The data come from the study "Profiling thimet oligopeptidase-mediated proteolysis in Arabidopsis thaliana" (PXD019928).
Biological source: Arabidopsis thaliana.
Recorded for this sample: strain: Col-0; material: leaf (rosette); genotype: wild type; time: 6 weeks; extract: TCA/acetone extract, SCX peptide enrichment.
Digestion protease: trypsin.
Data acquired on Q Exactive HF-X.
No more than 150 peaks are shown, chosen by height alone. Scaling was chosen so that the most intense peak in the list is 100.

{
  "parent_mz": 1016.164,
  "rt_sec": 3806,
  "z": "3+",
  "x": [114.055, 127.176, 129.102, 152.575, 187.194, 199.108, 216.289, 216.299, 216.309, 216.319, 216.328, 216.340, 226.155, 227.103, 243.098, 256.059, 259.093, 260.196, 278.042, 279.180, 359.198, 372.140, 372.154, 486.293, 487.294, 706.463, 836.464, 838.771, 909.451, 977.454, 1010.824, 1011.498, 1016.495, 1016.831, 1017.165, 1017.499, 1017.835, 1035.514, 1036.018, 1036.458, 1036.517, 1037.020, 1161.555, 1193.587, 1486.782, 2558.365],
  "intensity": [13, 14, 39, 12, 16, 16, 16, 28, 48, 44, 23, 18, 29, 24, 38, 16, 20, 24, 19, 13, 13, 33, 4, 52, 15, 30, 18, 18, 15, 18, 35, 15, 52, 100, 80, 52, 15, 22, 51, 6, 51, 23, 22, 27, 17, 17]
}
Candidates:
#1 (ac)-AEEYKNTVPEQETPKVATEESSAPEIK: 40%
Observed mass: 3045.470 Da
Peak identities:
m/z 260.196: y2
m/z 486.293: y4
m/z 1161.555: y11
m/z 1035.514: y19++
m/z 114.055: b1
m/z 243.098: b2
m/z 372.140: b3
m/z 977.454: b8
m/z 129.102: y1-H2O
m/z 487.294: y4 13C
m/z 1036.018: y19++ 13C
m/z 1036.517: y19++ 13C2
m/z 1037.020: y19++ 13C3